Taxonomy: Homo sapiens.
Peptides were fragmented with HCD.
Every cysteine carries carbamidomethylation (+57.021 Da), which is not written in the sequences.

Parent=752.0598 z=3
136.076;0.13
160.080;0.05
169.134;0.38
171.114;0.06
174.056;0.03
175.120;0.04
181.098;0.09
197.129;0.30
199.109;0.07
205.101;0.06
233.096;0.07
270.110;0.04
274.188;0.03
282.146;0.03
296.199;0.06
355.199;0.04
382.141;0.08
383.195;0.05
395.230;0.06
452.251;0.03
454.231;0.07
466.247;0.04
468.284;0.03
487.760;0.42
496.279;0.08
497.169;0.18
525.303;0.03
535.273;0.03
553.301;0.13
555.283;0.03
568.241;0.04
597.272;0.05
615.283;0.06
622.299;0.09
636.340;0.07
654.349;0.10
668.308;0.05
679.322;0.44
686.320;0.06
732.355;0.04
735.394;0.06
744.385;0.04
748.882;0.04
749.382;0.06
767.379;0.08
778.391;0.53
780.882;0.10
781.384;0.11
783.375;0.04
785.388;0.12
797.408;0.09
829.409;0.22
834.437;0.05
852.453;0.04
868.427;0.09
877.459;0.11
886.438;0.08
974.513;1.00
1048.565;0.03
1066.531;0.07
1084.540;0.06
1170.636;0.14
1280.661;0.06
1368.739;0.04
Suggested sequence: MTPDGLAVTPTPVPVVGSQMTR, very high, 99%
Monoisotopic mass: 2253.1497 Da
Precursor mass error: +3.5 ppm
Explained intensity: 74%
Bond coverage: 14 of 21
From protein: Splicing factor U2AF 65 kDa subunit (U2AF2, P26368)
Species: Homo sapiens
Neutral mass: 2253.158 Da
Peak annotations: 175.120 [y(1) +R]; 535.273 [y(4) +QMT]; 622.299 [y(5) +S]; 679.322 [y(6) +G]; 778.391 [y(7) +V]; 877.459 [y(8) +V]; 974.513 [y(9) +P]; 487.760 [y(9) 2+]; 1170.636 [y(11) +PV]; 636.340 [y(12) 2+ +T]; 1368.739 [y(13) +P]; 735.394 [y(14) 2+ +T]; 233.096 [b(2) +MT]; 615.283 [b(6)]; 686.320 [b(7) +A]; 785.388 [b(8) +V]; 886.438 [b(9) +T]; 1084.540 [b(11) +PT]; 1280.661 [b(13) +PV]; 597.272 [b(6)-H2O]; 668.308 [b(7)-H2O]; 767.379 [b(8)-H2O]; 868.427 [b(9)-H2O]; 1066.531 [b(11)-H2O]; 205.101 [a(2)]; 169.134 [internal-PV-CO]; 171.114 [internal-GL]; 181.098 [internal-TP-H2O]; 197.129 [internal-PV]; 199.109 [internal-TP]; 270.110 [internal-PDG]; 296.199 [internal-VPV]; 383.195 [internal-PDGL]; 395.230 [internal-PTPV]; 454.231 [internal-PDGLA]; 553.301 [internal-PDGLAV]